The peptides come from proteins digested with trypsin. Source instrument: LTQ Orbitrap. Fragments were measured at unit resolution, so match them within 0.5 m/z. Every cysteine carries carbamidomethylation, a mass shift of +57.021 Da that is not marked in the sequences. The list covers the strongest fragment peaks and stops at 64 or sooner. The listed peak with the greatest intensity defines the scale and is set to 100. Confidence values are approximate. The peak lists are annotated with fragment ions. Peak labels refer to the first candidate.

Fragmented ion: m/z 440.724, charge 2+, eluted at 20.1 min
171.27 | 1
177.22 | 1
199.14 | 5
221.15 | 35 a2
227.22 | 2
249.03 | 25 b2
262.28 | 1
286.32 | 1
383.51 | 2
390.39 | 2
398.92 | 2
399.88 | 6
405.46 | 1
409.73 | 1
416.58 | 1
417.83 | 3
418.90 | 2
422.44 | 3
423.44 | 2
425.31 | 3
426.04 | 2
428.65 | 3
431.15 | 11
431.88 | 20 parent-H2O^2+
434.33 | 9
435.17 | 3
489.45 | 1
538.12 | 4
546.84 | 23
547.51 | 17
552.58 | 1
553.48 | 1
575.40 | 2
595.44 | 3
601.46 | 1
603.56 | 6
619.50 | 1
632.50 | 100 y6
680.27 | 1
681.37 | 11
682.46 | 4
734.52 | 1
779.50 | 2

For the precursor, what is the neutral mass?
879.433 Da, where the mass equals 2 times (m/z − 1.00728).

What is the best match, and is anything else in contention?
TFGEALDK
Certainty: near certain
Other possibilities: none

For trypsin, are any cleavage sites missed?
It has none.